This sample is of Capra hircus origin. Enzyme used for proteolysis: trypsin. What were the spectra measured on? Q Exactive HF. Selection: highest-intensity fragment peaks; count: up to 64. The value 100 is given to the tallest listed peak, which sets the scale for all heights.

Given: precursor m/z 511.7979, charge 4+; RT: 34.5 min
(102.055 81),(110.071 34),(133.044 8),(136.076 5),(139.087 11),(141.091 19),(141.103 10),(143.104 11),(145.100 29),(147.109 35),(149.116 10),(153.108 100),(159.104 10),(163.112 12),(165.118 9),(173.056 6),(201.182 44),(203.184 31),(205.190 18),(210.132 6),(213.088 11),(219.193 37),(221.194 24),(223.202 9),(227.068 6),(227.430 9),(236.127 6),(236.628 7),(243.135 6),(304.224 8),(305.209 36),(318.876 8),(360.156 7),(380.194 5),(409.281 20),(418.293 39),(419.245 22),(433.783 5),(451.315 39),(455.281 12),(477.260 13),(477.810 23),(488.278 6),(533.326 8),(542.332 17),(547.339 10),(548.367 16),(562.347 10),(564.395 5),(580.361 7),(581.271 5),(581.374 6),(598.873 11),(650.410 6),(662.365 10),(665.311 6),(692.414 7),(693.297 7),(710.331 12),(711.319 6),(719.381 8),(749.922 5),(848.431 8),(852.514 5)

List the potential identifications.
(+304.21)-LEN(+0.98)GELEHIRPK(+304.21) (98%)

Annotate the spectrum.
102.055: Imm-E
418.293: b1
451.315: y1
110.071: Imm-H
477.810: y5++
409.281: y4++
542.332: y6++
548.367: y2
598.873: y7++
547.339: b2
662.365: b3
719.381: b4
848.431: b5
318.876: y5+++
533.326: y6-H2O++
380.194: int LEH

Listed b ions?
b1, b2, b3, b4 and b5.

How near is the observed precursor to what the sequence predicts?
The m/z should be 511.7966 in theory, so the error is +2.5 ppm.